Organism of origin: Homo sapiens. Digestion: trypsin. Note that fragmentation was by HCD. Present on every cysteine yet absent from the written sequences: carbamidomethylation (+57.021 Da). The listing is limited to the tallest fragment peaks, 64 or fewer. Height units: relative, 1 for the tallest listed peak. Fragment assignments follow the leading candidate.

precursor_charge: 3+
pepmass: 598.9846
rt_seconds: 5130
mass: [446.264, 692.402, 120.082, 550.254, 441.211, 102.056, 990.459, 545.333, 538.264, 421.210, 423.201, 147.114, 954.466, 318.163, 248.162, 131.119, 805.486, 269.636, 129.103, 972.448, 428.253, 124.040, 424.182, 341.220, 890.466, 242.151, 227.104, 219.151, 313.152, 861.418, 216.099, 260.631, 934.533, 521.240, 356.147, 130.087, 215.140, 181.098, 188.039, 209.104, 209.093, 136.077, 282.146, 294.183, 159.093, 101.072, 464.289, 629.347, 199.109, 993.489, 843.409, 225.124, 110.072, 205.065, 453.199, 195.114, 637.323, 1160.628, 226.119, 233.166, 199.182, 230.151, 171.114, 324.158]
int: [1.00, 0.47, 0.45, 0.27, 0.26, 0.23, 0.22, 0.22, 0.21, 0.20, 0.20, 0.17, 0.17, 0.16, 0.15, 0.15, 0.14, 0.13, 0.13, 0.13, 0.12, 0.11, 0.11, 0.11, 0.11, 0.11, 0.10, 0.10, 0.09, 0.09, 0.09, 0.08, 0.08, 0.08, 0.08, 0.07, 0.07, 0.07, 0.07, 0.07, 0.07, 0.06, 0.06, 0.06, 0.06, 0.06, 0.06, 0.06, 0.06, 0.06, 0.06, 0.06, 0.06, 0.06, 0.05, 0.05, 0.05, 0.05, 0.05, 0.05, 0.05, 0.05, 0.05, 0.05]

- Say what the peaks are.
  147.114 [y1 +K]; 248.162 [y2 +T]; 446.264 [y4 +PT]; 545.333 [y5 +V]; 692.402 [y6 +F]; 805.486 [y7 +I]; 934.533 [y8 +E]; 1160.628 [y10 +PQ(+0.98)]; 629.347 [y11²⁺ +P]; 226.119 [b2 +QP]; 313.152 [b3 +S]; 441.211 [b4 +Q]; 538.264 [b5 +P]; 861.418 [b8 +PPQ(+0.98)]; 990.459 [b9 +E]; 129.103 [y1-H2O]; 130.087 [y1-NH3]; 230.151 [y2-H2O]; 428.253 [y4-H2O]; 209.093 [b2-NH3]; 423.201 [b4-H2O]; 424.182 [b4-NH3]; 521.240 [b5-NH3]; 843.409 [b8-H2O]; 972.448 [b9-H2O]; 101.072 [a1]; 171.114 [internal-PT-CO]; 181.098 [internal-PT-H2O]; 195.114 [internal-PP]; 199.109 [internal-PT]; 216.099 [internal-SQ]; 227.104 [internal-PQ(+0.98)]; 324.158 [internal-PPQ(+0.98)]; 356.147 [internal-PQ(+0.98)E]; 421.210 [internal-PPPQ(+0.98)]; 453.199 [internal-PPQ(+0.98)E]; 550.254 [internal-PPPQ(+0.98)E]; 102.056 [E immonium]; 120.082 [F immonium]

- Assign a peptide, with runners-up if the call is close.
  QPSQPPPQ(+0.98)EIFVPTTK - 99%